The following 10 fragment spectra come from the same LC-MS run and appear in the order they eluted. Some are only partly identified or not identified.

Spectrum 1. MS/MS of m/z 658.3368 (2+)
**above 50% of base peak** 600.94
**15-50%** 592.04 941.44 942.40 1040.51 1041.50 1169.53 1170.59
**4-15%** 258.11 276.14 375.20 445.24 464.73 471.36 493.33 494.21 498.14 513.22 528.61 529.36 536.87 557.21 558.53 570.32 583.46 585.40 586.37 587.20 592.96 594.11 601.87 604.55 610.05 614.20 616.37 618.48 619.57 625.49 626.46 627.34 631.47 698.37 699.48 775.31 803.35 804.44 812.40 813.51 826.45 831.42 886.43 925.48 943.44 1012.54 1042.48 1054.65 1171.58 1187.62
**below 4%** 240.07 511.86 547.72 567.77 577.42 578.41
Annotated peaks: y2+ +EK (276.14); y3+ +V (375.20); y5+ +NE (618.48); y7+ +GQ (803.35); y9++ +LR (536.87); y10++ +Q (600.94); b4+ (513.22); b5+ +G (570.32); b6+ +Q (698.37); b7+ +N (812.40); b8+ +E (941.44); b9+ +V (1040.51); b10+ +E (1169.53); y2-H2O+ (258.11); y9-H2O+ (1054.65); y10-H2O++ (592.04); a9+ (1012.54); b8++ or y8-H2O++ (471.36); b6+ isotope (699.48); y7+ isotope (804.44); b8+ isotope (942.40); b9+ isotope (1041.50); b10+ isotope (1170.59)
Proposed peptide: DQLRGQNEVEK (near certain, 99%)
Matched intensity: 61%

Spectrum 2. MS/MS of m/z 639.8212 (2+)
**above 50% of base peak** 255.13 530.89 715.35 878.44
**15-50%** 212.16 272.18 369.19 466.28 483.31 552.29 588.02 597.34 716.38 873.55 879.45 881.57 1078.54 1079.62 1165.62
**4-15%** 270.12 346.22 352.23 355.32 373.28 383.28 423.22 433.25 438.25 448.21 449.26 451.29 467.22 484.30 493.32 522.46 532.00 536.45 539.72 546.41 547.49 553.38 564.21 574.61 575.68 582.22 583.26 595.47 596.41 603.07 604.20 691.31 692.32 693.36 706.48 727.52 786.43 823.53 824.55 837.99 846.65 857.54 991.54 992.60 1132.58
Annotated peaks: y3+ +YQK (438.25); y4+ +N (552.29); y5+ +Y (715.35); y6+ +Y (878.44); y7+ +L (991.54); y8+ +S (1078.54); y8++ (539.72); y9+ +S (1165.62); b5+ (564.21); b6+ +Y (727.52); b9+ +NYQ (1132.58); y8-H2O++ (530.89); b3-H2O+ (270.12); b4-H2O+ (383.28); b5-H2O+ (546.41); b7-H2O+ (823.53); a4+ (373.28); y4+ isotope (553.38); y5+ isotope (716.38); y6+ isotope (879.45); y7+ isotope (992.60); y8+ isotope (1079.62)
Proposed peptide: ISSLYYNYQK (near certain, 99%)
Matched intensity: 50%

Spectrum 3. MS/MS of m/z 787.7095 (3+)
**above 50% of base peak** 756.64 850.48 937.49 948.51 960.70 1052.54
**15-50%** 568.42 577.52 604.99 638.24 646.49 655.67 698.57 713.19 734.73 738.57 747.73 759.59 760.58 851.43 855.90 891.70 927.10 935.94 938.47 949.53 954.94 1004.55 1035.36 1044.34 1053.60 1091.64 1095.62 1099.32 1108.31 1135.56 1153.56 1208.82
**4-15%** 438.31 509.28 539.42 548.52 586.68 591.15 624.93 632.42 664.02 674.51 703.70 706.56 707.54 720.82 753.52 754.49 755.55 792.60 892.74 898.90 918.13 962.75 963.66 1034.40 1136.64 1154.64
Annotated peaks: y3+ +YQK (438.31); y4+ +A (509.28); y5+ +E (638.24); y6+ +D (753.52); y7+ +P (850.48); y8+ +S (937.49); y9+ +D (1052.54); y10+ +T (1153.56); y10++ (577.52); y12++ +FL (707.54); b9+ (948.51); b10+ +F (1095.62); b10++ (548.52); b11++ +L (604.99); b12++ +T (655.67); b13++ +D (713.19); b14++ +S (756.64); b17++ +PDE (927.10); b18++ +A (962.75); b19++ +Y (1044.34); b20++ +Q (1108.31); b17-H2O++ (918.13); y7+ isotope (851.43); y8+ isotope (938.47); b9+ isotope (949.53); y9+ isotope (1053.60); y10+ isotope (1154.64)
Proposed peptide: STQSKN(deam)STIFLTDSPDEAYQK (likely, 70%) or STQ(deam)SKNSTIFLTDSPDEAYQK (long shot, 25%)

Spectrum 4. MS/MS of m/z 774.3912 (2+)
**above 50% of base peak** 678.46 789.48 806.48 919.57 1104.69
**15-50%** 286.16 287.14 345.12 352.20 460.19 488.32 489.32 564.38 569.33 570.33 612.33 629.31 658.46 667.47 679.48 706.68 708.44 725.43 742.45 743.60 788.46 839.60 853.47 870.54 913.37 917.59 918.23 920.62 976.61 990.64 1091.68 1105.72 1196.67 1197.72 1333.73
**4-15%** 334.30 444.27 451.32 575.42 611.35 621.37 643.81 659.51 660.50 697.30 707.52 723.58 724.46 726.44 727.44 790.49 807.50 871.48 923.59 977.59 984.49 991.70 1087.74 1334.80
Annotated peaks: y3+ +HPV (352.20); y4+ +V (451.32); y5+ +L (564.38); y6+ +G (621.37); y7+ +G (678.46); y8+ +Q (806.48); y9+ +I (919.57); y10+ +A (990.64); y11+ +N (1104.69); b3+ +NDD (345.12); b4+ +V (444.27); b6+ +NA (629.31); b7+ +I (742.45); b8+ +Q (870.54); b10+ +GG (984.49); b12+ +LV (1196.67); b13+ +H (1333.73); y3-H2O+ (334.30); y8-NH3+ (789.48); b6-H2O+ (611.35); b6-NH3+ (612.33); b8-NH3+ (853.47); y7+ isotope (679.48); y8-NH3+ isotope (790.49); y8+ isotope (807.50); y9+ isotope (920.62); y10+ isotope (991.70); y11+ isotope (1105.72); b12+ isotope (1197.72); b13+ isotope (1334.80)
Proposed peptide: NDDVNAIQGGLVHPV (near certain, 99%)
Matched intensity: 55%

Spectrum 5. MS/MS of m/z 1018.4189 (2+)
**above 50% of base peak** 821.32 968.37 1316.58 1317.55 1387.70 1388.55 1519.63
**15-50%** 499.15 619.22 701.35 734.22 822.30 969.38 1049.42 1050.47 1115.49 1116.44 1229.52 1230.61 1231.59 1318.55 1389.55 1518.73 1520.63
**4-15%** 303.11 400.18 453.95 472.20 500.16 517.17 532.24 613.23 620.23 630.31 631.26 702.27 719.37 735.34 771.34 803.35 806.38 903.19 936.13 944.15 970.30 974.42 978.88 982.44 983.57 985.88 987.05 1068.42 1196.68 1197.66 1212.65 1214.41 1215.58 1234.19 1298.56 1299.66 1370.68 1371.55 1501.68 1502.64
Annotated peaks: y2+ +QR (303.11); y4+ +ND (532.24); y5+ +S (619.22); y6+ +D (734.22); y7+ +S (821.32); y8+ +F (968.37); y9+ +F (1115.49); y10+ +N(deam) (1230.61); y11+ +S (1317.55); y12+ +A (1388.55); y13+ +M (1519.63); b5+ (517.17); b7+ +MA (719.37); b8+ +S (806.38); b10+ +N(deam)F (1068.42); b11+ +F (1215.58); y7-H2O+ (803.35); y13-H2O+ (1501.68); b5-H2O+ (499.15); b6-H2O+ (630.31); b7-H2O+ (701.35); b4-H2O+ or y3-H2O+ (400.18); y6+ isotope (735.34); y7+ isotope (822.30); y8+ isotope (969.38); y9+ isotope (1116.44); y10+ isotope (1231.59); y11+ isotope (1318.55); y12+ isotope (1389.55); y13+ isotope (1520.63)
Proposed peptide: ESSNVMASN(deam)FFSDSNDQR (very likely, 85%) or ESSNVMASNFFSDSNDQR selected as M+1 (long shot, 10%)
Matched intensity: 65%

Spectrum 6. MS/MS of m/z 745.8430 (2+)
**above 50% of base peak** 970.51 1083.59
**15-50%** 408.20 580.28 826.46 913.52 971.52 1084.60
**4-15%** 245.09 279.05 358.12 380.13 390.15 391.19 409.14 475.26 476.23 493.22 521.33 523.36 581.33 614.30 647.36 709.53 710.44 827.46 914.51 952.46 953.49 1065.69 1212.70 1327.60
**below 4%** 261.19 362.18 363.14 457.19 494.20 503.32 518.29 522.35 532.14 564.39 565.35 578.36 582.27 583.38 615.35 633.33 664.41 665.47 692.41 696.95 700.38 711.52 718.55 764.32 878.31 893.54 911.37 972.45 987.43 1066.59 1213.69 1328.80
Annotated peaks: y4+ (523.36); y5+ +G (580.28); y7+ +VF (826.46); y8+ +S (913.52); y9+ +G (970.51); y10+ +I (1083.59); y12++ +N(deam)E (664.41); b2+ +YN(deam) (279.05); b4+ +EI (521.33); b5+ +G (578.36); b6+ +S (665.47); b7+ +V (764.32); b8+ +F (911.37); y6-NH3+ (710.44); y9-H2O+ (952.46); b3-H2O+ (390.15); b4-H2O+ (503.32); b6-H2O+ (647.36); b8-H2O+ (893.54); a3+ (380.13); a4+ (493.22); b3+ or y3+ (408.20); b4+ isotope (522.35); y5+ isotope (581.33); y6-NH3+ isotope (711.52); y7+ isotope (827.46); y8+ isotope (914.51); y9+ isotope (971.52); y10+ isotope (1084.60)
Proposed peptide: YN(deam)EIGSVFGDFNK (very likely, 95%)
Matched intensity: 76%

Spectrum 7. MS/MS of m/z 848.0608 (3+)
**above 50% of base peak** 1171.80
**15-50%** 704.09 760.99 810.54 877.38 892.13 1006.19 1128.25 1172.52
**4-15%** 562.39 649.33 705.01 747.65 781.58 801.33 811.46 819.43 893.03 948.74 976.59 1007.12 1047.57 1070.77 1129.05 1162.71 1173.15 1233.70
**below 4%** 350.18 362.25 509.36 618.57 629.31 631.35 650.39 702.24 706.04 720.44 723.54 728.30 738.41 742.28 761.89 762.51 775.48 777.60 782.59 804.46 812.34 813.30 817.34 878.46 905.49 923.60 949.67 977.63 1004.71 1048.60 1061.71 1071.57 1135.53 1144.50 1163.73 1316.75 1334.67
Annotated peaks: y6+ (728.30); y11++ (618.57); y13++ +GD (704.09); y14++ +I (760.99); y15++ +V (810.54); y16++ +Y (892.13); y17++ +L (948.74); y18++ +D (1006.19); y19++ +E (1070.77); y20++ +D (1128.25); y21++ +S (1171.80); b10+ (1135.53); b18++ (976.59); y21-H2O++ (1162.71); b6-H2O+ (629.31); b7-H2O+ (742.28); b8-H2O+ (905.49)
Proposed peptide: SLSDEDLYVIGDSAAMFHN(deam)VTEK (very likely, 90%)
Matched intensity: 56%

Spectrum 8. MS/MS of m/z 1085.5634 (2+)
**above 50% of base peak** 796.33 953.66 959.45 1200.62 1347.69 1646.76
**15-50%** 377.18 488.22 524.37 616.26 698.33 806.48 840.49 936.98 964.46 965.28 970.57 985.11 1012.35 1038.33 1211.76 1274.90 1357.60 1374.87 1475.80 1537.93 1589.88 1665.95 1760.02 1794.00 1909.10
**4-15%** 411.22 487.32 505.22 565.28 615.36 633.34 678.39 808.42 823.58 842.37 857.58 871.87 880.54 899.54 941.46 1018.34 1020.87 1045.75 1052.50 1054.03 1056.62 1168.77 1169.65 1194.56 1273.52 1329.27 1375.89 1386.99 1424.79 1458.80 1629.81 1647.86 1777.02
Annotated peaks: y3+ +N(deam)DK (377.18); y4+ +Q (505.22); y5+ +Q (633.34); y6+ +Y (796.33); y7+ +Y (959.45); y9+ +IQ (1200.62); y10+ +F (1347.69); y11+ +Q (1475.80); y12+ +N (1589.88); y13+ +G (1646.76); y14+ +L (1760.02); y14++ (880.54); y15++ +L (936.98); b4+ (411.22); b5+ +L (524.37); b8+ +GNQ (823.58); b9+ +F (970.57); b11+ +IQ (1211.76); b12+ +Y (1374.87); b13+ +Y (1537.93); b14+ +Q (1665.95); b15+ +Q (1794.00); b16+ +N(deam) (1909.10); y4-H2O+ (487.32); y4-NH3+ (488.22); y5-H2O+ (615.36); y5-NH3+ (616.26); y7-H2O+ (941.46); y11-NH3+ (1458.80); y13-NH3+ (1629.81); b7-NH3+ (678.39); b8-NH3+ (806.48); b15-NH3+ (1777.02); b12+ isotope (1375.89); y13+ isotope (1647.86)
Proposed peptide: LAILLGNQFIQYYQQN(deam)DK (very likely, 90%)
Matched intensity: 68%

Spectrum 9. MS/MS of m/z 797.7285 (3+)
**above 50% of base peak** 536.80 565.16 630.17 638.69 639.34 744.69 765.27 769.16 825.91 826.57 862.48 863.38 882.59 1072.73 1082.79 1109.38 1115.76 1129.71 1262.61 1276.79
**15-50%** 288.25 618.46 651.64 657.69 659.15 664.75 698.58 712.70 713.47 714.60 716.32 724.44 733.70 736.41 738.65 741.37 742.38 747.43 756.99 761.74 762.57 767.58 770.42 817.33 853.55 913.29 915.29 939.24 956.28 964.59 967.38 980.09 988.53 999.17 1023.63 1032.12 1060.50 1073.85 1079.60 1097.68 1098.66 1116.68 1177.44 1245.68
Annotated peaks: y2+ +IR (288.25); y5+ +TND (618.46); y6+ +E (747.43); y7+ +D (862.48); y9+ +PI (1072.73); y10+ +G (1129.71); y11+ +F (1276.79); y15++ (825.91); y16++ +L (882.59); y17++ +L (939.24); b7+ (741.37); b11+ (1115.76); b12+ +F (1262.61); b21++ (1109.38); b12-NH3+ (1245.68); b13-H2O++ (651.64); y9+ isotope (1073.85); b11+ isotope (1116.68)
Proposed peptide: DIDGNLLSSTVFGPIDETNDIR (near certain, 99%)
Matched intensity: 33%

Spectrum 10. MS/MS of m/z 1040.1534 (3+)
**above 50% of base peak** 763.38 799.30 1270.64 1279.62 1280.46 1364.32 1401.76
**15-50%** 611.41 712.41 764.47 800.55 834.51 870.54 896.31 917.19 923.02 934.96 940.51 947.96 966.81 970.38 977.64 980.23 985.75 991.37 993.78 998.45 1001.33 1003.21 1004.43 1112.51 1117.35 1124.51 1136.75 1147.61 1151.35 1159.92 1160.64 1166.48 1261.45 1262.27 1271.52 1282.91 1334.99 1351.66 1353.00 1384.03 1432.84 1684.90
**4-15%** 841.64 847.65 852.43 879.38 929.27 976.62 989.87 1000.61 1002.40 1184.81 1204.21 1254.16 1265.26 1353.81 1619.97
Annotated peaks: y5+ (611.41); y6+ +T (712.41); y8+ +AS (870.54); y10+ +NY (1147.61); y12+ +GF (1351.66); y15+ +SVF (1684.90); y17++ +AI (934.96); y24++ (1279.62); y26++ +PF (1401.76); b9+ (976.62); b16+ (1619.97); b21++ (1124.51); b22++ +A (1159.92); b24++ +ST (1254.16); b25++ +G (1282.91); b26++ +Y (1364.32); y8-H2O+ (852.43); b22-H2O++ (1151.35); y7+ or y14++ (799.30)
Proposed peptide: SDIPFPGYVGTN(deam)AISVFGFNYASTGYSER selected as M+1 (very likely, 90%)
Matched intensity: 37%

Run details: The study covers Mesomycoplasma hyopneumoniae 232 and Mycoplasma feriruminatoris. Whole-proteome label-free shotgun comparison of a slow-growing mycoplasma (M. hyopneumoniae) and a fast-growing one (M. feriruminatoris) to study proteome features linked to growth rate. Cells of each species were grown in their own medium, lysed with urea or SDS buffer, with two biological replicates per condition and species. The protein sample was treated with trypsin for digestion. For these measurements the instrument was LTQ Orbitrap Velos and fragmentation was done by CID. Expect fragment mass errors of up to 0.5 m/z.